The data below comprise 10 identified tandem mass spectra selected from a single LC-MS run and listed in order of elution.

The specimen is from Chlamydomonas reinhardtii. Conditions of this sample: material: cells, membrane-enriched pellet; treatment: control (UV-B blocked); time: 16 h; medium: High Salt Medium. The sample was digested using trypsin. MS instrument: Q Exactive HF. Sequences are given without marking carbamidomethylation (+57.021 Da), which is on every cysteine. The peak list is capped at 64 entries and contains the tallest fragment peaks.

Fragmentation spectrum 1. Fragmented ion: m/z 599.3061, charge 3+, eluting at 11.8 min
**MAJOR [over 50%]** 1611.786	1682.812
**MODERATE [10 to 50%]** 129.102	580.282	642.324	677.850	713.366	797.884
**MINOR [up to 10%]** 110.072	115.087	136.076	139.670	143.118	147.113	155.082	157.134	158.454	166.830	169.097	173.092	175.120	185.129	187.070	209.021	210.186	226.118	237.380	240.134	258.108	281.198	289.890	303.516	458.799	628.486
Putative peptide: LAGEAATHTANIAERDR [0.90]
Taxon: Chlamydomonas reinhardtii; Order not fixed by the main ion series: G3-E4, T7-D16
Matched peaks:
  110.07 H immonium
  155.08 int AT-H2O
  157.13 a2
  173.09 int AT
  175.12 y1
  185.13 b2
  187.07 int GE
  258.11 int AGE
  642.32 y11²⁺
  677.85 y12²⁺
  713.37 y13²⁺
  797.88 y15-NH3²⁺
  1611.79 y15
  1682.81 y16

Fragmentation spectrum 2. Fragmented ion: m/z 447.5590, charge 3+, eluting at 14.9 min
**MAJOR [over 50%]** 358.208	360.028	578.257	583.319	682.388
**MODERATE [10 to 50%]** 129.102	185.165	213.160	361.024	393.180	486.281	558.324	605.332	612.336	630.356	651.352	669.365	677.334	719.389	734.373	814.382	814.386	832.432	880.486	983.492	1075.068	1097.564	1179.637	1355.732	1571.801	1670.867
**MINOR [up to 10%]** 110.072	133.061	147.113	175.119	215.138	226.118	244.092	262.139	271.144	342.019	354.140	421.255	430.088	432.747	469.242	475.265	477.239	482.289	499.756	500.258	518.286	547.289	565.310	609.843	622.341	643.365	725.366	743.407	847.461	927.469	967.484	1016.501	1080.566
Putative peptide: DQVAIHVPCSSK [0.99]
Order not fixed by the main ion series: D1-Q2, P8-S11
Matched peaks:
  110.07 H immonium
  129.10 y1-H2O
  147.11 y1
  244.09 b2
  499.76 y9²⁺
  578.26 y5
  677.33 y6
  814.39 y7
  927.47 y8
  1080.57 y10-NH3
  1097.56 y10

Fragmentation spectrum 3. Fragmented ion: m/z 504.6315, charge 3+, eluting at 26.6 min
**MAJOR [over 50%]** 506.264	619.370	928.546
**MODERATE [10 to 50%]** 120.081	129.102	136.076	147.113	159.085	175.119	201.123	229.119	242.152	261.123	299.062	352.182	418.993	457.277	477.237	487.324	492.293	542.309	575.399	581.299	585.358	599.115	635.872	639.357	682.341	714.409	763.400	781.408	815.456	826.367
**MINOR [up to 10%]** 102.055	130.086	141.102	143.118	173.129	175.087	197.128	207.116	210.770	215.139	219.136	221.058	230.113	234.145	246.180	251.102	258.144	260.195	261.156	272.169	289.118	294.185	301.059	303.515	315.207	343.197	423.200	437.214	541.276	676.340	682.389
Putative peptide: AGLTGAILTEKPNVK [0.99]
Taxon: Chlamydomonas reinhardtii; Order not fixed by the main ion series: A1-L3, G5-I7, E10-K11, P12-N13
Matched peaks:
  102.06 E immonium
  129.10 y1-H2O
  130.09 y1-NH3
  147.11 y1
  230.11 int TGA
  242.15 b3
  246.18 y2
  343.20 b4
  457.28 y4
  585.36 y11²⁺
  635.87 y12²⁺
  714.41 y6
  815.46 y7
  928.55 y8

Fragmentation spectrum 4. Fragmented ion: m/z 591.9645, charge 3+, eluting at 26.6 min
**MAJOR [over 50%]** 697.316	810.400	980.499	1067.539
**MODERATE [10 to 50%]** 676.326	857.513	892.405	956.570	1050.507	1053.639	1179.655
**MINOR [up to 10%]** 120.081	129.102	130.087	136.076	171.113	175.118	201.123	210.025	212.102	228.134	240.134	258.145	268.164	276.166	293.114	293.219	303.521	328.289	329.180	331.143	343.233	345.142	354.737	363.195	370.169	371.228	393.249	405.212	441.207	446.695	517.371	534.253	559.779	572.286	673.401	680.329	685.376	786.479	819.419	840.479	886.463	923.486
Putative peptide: [+42.0106]-M[+15.9949]AYTLRSVSSAVSSTR [0.90]
Taxon: Chlamydomonas reinhardtii; Order not fixed by the main ion series: M1-S7, S10-S13
Matched peaks:
  136.08 Y immonium
  175.12 y1
  240.13 int SAV-H2O
  258.15 int SAV
  276.17 y2
  363.20 y3
  441.21 b7²⁺
  534.25 b9²⁺
  980.50 b8
  1050.51 b9-NH3
  1067.54 b9

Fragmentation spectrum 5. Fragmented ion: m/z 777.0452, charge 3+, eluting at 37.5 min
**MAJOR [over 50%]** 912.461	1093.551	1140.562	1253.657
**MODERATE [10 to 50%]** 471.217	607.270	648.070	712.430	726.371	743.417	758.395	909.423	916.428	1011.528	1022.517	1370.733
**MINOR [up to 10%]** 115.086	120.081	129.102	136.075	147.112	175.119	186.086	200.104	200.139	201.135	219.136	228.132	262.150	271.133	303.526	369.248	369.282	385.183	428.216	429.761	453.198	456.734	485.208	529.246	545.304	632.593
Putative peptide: AAQNLGM[+15.9949]TCLIEVHTEGELAR [0.90]
Taxon: Chlamydomonas reinhardtii; Order not fixed by the main ion series: A1-N4, G6-L10, H14-E16, G17-A20
Matched peaks:
  115.09 a2
  175.12 y1
  200.10 int AQ
  200.14 int NL-CO
  228.13 int NL
  385.18 b4
  456.73 y8²⁺
  545.30 y5
  912.46 y8
  916.43 y16²⁺
  1011.53 y9
  1140.56 y10
  1253.66 y11

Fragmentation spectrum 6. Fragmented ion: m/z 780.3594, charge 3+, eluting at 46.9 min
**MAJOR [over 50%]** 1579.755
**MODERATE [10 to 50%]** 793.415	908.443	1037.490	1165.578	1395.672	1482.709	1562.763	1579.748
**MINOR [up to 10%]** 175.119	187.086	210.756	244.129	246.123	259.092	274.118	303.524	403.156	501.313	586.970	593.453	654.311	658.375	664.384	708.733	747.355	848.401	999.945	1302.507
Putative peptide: SWEELDPSTEKEDEYGLGVR [0.99]
Taxon: Chlamydomonas reinhardtii; Order not fixed by the main ion series: S1-W2, E4-D6, T9-E10, G16-V19
Matched peaks:
  175.12 y1
  246.12 a2
  259.09 int EE
  274.12 b2
  403.16 b3
  501.31 y5
  664.38 y6
  793.42 y7
  908.44 y8
  1037.49 y9
  1165.58 y10
  1395.67 y12
  1482.71 y13
  1579.76 y14

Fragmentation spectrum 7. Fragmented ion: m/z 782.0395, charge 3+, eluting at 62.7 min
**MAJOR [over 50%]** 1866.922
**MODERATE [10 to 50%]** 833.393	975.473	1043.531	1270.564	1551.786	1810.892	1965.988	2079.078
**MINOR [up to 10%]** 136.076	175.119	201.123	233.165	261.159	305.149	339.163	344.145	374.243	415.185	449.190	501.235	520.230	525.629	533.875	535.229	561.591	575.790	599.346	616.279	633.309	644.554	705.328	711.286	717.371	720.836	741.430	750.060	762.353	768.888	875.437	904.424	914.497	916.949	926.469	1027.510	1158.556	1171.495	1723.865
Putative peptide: DLDAAAYNHEAVVAAAELACNR [0.99]
Taxon: Chlamydomonas reinhardtii; Order not fixed by the main ion series: D1-D3, A5-A11, C20-N21
Matched peaks:
  136.08 Y immonium
  175.12 y1
  201.12 a2
  344.15 b3
  415.19 b4
  449.19 y3
  520.23 y4
  616.28 y5-NH3
  633.31 y5
  720.84 b14²⁺
  762.35 y6
  833.39 y7
  904.42 y8
  975.47 y9
  1171.50 b11
  1270.56 b12

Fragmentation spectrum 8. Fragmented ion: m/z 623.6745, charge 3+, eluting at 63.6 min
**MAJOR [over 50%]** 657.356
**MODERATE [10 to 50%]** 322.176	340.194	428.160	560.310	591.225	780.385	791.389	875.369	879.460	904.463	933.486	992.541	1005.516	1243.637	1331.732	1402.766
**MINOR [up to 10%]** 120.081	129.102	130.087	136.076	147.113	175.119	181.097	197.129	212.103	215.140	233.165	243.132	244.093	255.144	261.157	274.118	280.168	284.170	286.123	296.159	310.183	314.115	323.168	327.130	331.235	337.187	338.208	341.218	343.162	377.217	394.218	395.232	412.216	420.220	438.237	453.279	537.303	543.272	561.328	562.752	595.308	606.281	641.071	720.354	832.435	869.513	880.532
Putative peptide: [-17.0265]-QILEAPNKLVNEVQYK [0.99]
Taxon: Chlamydomonas reinhardtii; Order not fixed by the main ion series: Q1-L3, P6-K8, N11-E12, Q14-Y15
Matched peaks:
  129.10 y1-H2O
  130.09 y1-NH3
  136.08 Y immonium
  147.11 y1
  197.13 a2
  212.10 int PN
  215.14 int LE-CO
  243.13 int LE
  244.09 int NE
  338.21 b3
  343.16 int VNE
  438.24 y3
  453.28 int PNKL
  537.30 y4
  657.36 y11-H2O²⁺
  780.39 y6
  879.46 y7
  992.54 y8
  1331.73 y11
  1402.77 y12

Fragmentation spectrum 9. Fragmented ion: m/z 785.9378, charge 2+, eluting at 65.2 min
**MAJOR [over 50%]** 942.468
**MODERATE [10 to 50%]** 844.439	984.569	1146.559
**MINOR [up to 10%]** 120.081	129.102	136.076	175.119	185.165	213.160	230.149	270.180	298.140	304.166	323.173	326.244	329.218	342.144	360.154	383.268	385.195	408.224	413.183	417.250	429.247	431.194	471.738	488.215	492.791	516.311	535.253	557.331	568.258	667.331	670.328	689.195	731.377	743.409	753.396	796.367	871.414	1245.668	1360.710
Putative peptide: VILVGFPGGPVCVEK [0.90]
Taxon: Chlamydomonas reinhardtii; Order not fixed by the main ion series: V1-I2, G5-F6, P7-G9, P10-V11, C12-K15
Matched peaks:
  120.08 F immonium
  129.10 y1-H2O
  185.17 a2
  213.16 b2
  270.18 int LVG
  304.17 int VGF
  326.24 b3
  408.22 int PGGPV
  417.25 int LVGF
  471.74 y9²⁺
  488.22 int VCVE
  535.25 y4
  731.38 y6
  942.47 y9
  1146.56 y11

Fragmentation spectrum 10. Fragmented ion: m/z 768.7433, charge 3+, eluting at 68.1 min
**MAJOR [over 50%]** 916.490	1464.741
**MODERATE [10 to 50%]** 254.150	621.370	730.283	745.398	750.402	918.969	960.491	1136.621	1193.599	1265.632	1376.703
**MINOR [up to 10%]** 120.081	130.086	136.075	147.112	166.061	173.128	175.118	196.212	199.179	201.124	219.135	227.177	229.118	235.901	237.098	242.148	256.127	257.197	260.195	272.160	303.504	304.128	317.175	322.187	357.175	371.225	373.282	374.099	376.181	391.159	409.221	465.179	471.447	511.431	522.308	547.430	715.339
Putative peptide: ASIVVEQLAQEEEKEVIYAR [0.90]
Taxon: Chlamydomonas reinhardtii; Order not fixed by the main ion series: A1-I3, V5-L8, A9-Q10, E11-K14, Y18-A19
Matched peaks:
  136.08 Y immonium
  175.12 y1
  254.15 b3-H2O
  272.16 b3
  357.18 int VEQ
  371.23 b4
  409.22 y3
  522.31 y4
  621.37 y5
  750.40 y6
  1265.63 y10
  1464.74 y12